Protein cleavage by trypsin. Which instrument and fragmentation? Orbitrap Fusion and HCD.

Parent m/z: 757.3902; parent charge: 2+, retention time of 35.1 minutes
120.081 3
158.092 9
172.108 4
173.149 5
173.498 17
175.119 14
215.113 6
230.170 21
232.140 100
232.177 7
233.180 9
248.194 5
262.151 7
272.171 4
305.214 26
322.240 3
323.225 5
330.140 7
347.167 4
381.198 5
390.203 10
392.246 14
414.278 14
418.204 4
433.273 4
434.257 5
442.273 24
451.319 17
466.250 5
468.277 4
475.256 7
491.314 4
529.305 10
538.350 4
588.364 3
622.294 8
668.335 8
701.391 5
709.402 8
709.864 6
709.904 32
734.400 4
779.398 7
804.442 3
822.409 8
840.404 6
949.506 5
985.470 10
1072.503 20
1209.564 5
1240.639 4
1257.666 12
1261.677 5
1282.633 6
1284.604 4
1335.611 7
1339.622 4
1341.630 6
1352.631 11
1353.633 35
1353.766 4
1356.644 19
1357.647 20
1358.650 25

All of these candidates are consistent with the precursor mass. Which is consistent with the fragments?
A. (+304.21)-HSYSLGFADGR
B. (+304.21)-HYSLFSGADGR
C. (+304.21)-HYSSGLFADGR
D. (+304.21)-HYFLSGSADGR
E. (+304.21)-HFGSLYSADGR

Option A, (+304.21)-HSYSLGFADGR. b and y ions that find a matching peak: 14 for A, 8 for B, 11 for C, 7 for D and 7 for E.

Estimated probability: 0.99
Peak identities: 175.119 (y1), 232.140 (y2), 347.167 (y3), 418.204 (y4), 622.294 (y6), 822.409 (y8), 985.470 (y9), 1072.503 (y10), 442.273 (b1), 529.305 (b2), 779.398 (b4), 949.506 (b6), 475.256 (b6 2+), 1282.633 (b9), 158.092 (y1-NH3), 215.113 (y2-NH3), 330.140 (y3-NH3), 466.250 (b6-H2O 2+), 414.278 (a1), 120.081 (immonium F), 305.214 (whole tag)